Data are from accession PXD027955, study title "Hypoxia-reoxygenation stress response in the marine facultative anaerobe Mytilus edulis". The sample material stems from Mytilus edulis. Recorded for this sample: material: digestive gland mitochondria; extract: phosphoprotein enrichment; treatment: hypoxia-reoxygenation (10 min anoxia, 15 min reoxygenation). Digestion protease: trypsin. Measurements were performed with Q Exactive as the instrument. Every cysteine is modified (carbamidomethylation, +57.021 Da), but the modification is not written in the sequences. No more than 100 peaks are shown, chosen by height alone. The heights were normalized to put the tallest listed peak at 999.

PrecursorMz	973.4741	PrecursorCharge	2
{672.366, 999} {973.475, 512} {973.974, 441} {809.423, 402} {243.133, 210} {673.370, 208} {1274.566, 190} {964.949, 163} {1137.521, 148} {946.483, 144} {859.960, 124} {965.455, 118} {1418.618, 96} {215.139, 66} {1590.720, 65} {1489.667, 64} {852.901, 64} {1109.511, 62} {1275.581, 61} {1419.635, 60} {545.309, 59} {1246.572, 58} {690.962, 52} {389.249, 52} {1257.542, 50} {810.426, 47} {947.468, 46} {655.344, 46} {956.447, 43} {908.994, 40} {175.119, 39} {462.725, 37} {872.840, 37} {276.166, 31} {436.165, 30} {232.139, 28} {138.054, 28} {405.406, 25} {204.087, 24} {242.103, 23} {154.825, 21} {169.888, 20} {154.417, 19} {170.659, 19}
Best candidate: LELTADENNHHPGELTR, secure, 99%
Mods: none; Chemical formula: C81H128N26O30; Calculated mass: 1944.9290 Da; Error: +2.4 ppm; Share of listed intensity explained: 80%; Backbone bonds with an ion: 9 of 16; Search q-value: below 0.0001; Organism: Mytilus edulis; Observed mass: 1944.934 Da; Order not shown by the fragments: L1-E2, A5-N9, P12-E14
Interpreted peaks:
y1	175.119
a2	215.139
b2	243.133
y2	276.166
y3	389.249
y6-NH3	655.344
y6	672.366
y6 isotope	673.370
y7	809.423
y7 isotope	810.426
y8	946.483
parent-NH3^2	964.949
parent-NH3^2 isotope	965.455
parent^2	973.475
parent^2 isotope	973.974
b10	1137.521
a11	1246.572
b11-NH3	1257.542
b11	1274.566
y13	1489.667
y14	1590.720